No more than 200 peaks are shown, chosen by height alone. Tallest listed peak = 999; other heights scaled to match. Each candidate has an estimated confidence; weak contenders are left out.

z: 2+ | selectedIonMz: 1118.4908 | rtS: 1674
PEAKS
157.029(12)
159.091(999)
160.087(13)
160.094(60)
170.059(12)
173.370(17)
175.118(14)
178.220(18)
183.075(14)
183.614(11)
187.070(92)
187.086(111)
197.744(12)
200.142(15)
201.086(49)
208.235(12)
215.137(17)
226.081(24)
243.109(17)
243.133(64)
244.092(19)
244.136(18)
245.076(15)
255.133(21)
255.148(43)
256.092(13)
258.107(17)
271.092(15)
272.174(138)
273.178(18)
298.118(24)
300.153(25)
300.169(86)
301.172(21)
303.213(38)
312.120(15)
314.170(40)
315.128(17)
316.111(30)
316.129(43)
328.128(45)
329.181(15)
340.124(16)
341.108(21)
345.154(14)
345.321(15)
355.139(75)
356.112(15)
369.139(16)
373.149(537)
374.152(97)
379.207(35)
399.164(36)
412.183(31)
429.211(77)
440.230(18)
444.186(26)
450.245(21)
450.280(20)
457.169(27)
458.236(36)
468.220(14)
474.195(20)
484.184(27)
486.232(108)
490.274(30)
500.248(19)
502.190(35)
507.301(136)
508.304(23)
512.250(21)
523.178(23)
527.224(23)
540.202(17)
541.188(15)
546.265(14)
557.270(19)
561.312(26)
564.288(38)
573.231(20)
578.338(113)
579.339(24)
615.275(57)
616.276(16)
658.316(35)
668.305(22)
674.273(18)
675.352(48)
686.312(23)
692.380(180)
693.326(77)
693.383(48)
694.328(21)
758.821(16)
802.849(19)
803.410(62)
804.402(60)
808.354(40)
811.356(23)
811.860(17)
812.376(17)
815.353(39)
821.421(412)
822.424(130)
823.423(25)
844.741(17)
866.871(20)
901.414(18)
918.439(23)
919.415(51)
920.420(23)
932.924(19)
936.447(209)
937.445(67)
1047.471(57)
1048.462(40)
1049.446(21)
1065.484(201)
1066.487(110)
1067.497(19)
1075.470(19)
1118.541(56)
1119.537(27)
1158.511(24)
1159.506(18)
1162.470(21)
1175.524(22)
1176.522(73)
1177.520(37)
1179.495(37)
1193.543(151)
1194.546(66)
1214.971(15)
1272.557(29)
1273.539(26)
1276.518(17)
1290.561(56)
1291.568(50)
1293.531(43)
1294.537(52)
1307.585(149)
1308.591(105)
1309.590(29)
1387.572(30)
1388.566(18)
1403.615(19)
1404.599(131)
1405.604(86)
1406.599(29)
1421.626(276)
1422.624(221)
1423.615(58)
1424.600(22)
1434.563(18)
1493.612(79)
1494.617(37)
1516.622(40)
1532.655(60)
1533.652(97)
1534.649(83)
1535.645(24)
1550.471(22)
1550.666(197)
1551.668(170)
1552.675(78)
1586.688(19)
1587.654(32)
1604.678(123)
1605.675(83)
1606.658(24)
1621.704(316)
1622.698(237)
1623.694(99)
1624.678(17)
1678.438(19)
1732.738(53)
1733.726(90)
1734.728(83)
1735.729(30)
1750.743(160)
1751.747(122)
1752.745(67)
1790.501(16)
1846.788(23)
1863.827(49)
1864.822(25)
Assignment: GEWLEAENNQEDENAGFRK
P(correct): 0.99
Chemical formula: C94H138N28O36; Matched intensity: 81%; Backbone bonds with an ion: 16 of 18; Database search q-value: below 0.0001; Protein: Glutamine--tRNA ligase (Fjoh_1012, A5FL79); Precursor neutral mass: 2234.967 Da
What each peak is:
303.213	y2
450.280	y3
507.301	y4
578.338	y5
692.380	y6
821.421	y7
936.447	y8
1065.484	y9
1193.543	y10
1307.585	y11
1421.626	y12
1550.666	y13
1621.704	y14
811.356	y14^2
1750.743	y15
1863.827	y16
187.070	b2
373.149	b3
486.232	b4
615.275	b5
686.312	b6
815.353	b7
490.274	y4-NH3
561.312	y5-NH3
675.352	y6-NH3
803.410	y7-H2O
804.402	y7-NH3
918.439	y8-H2O
919.415	y8-NH3
1047.471	y9-H2O
1048.462	y9-NH3
1175.524	y10-H2O
1176.522	y10-NH3
1290.561	y11-NH3
1403.615	y12-H2O
1404.599	y12-NH3
1532.655	y13-H2O
1533.652	y13-NH3
1604.678	y14-NH3
802.849	y14-NH3^2
1732.738	y15-H2O
1733.726	y15-NH3
866.871	y15-H2O^2
1846.788	y16-NH3
355.139	b3-H2O
468.220	b4-H2O
668.305	b6-H2O
345.154	a3
458.236	a4
658.316	a6
183.075	EA-H2O internal
201.086	EA internal
215.137	LE-CO internal
226.081	EN-H2O internal
243.109	NQ internal
243.133	LE internal
244.092	EN internal
245.076	ED internal
258.107	QE internal
272.174	WL-CO internal
298.118	EW-H2O internal
300.169	WL internal
314.170	LEA internal
315.128	AEN internal
316.129	EW internal
429.211	EWL internal
500.248	WLEA internal
159.091	immonium W
160.094	immonium W iso1
244.136	LE internal iso1
273.178	WL-CO internal iso1
301.172	WL internal iso1
374.152	b3 iso1
508.304	y4 iso1
579.339	y5 iso1
616.276	b5 iso1
693.383	y6 iso1
811.860	y14^2 iso1
822.424	y7 iso1
823.423	y7 iso2
920.420	y8-NH3 iso1
937.445	y8 iso1
1066.487	y9 iso1
1067.497	y9 iso2
1177.520	y10-NH3 iso1
1194.546	y10 iso1
1291.568	y11-NH3 iso1
1308.591	y11 iso1
1309.590	y11 iso2
1405.604	y12-NH3 iso1
1406.599	y12-NH3 iso2
1422.624	y12 iso1
1534.649	y13-NH3 iso1
1535.645	y13-NH3 iso2
1551.668	y13 iso1
1552.675	y13 iso2
1605.675	y14-NH3 iso1
1622.698	y14 iso1
1623.694	y14 iso2
1734.728	y15-NH3 iso1
1735.729	y15-NH3 iso2
1751.747	y15 iso1
1752.745	y15 iso2
1864.822	y16 iso1

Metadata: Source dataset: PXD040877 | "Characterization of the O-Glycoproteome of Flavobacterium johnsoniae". Source species: Flavobacterium johnsoniae UW101. Sample conditions: strain: UW101; material: soluble fraction; extract: SDS-PAGE gel bands, trypsin digest. Digestion was done with trypsin. The instrument used was Orbitrap Fusion Lumos.